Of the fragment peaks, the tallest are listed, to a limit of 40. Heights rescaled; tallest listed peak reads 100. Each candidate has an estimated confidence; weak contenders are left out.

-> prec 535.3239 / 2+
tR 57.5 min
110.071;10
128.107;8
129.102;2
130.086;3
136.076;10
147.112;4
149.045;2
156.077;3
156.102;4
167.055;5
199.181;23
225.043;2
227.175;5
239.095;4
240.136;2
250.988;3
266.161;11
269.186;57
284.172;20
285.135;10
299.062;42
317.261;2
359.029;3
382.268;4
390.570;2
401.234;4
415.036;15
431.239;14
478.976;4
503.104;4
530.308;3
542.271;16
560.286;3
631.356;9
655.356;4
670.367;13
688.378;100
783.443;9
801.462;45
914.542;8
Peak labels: imm(H) at 110.071; a1 at 128.107; y1-H2O at 129.102; y1-NH3 at 130.086; y1 at 147.112; b1 at 156.102; internal-LI-CO at 199.181; internal-LI at 227.175; y2-H2O at 266.161; b2 at 269.186; y2 at 284.172; internal-FH at 285.135; b3 at 382.268; y7(2+) at 401.234; y3 at 431.239; y4 at 530.308; y5 at 631.356; y6-H2O at 670.367; y6 at 688.378; y7 at 801.462; y8 at 914.542
Proposed peptides: {"(+42.01)-ILIGTVFHK": "50%", "(+42.01)-LLIGTVFHK": "50%"}
Precursor neutral mass: 1068.633 Da

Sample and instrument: The sample material stems from Homo sapiens. The protease here was trypsin. Fragmentation used: HCD.